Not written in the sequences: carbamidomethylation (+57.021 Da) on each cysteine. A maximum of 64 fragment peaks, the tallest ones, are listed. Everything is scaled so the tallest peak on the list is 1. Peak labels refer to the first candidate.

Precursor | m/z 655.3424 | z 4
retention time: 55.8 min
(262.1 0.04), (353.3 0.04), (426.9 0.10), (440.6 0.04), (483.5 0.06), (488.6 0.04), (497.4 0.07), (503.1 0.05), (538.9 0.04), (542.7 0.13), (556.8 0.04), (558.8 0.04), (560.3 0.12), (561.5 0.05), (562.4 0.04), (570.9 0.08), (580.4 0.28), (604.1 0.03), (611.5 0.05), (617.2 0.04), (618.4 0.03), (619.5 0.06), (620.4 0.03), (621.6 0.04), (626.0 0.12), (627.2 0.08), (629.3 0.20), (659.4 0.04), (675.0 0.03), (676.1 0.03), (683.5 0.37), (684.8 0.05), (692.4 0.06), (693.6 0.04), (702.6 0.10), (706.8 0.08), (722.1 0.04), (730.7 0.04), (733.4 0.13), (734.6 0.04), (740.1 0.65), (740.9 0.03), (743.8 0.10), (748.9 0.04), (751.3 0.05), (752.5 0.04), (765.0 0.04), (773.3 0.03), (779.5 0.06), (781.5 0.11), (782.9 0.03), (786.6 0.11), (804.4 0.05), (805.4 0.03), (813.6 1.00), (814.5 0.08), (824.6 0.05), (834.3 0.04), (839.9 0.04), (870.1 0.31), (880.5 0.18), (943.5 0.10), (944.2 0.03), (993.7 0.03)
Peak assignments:
- 692.4: y6
- 779.5: y7 +S
- 813.6: y14++
- 542.7: y14+++
- 870.1: y15++ +L
- 580.4: y15+++
- 943.5: y16++ +F
- 629.3: y16+++
- 743.8: y19+++ +PFV
- 786.6: y20+++ +K
- 262.1: b2 +FN
- 733.4: b6
- 880.5: b7 +F
- 734.6: b6 13C
Candidates:
* FNKPFVFLMIEQ[Deamidated]N[Deamidated]TKSPLFMGK (confidence 85%)
Modifications: deamidation on Q12 and deamidation on N13
Mass error: +3.1 ppm
Intensity explained: 44%
Bond coverage: 7 of 21
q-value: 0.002
Protein's organism: Homo sapiens
Measured neutral mass: 2617.340 Da

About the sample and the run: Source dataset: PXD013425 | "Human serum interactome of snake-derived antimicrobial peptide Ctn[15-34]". Sample organism: Homo sapiens. Digestion protease: trypsin. Mass spectrometer LTQ Orbitrap Velos, fragmentation CID. MS2 resolution: low (0.5 m/z tolerance).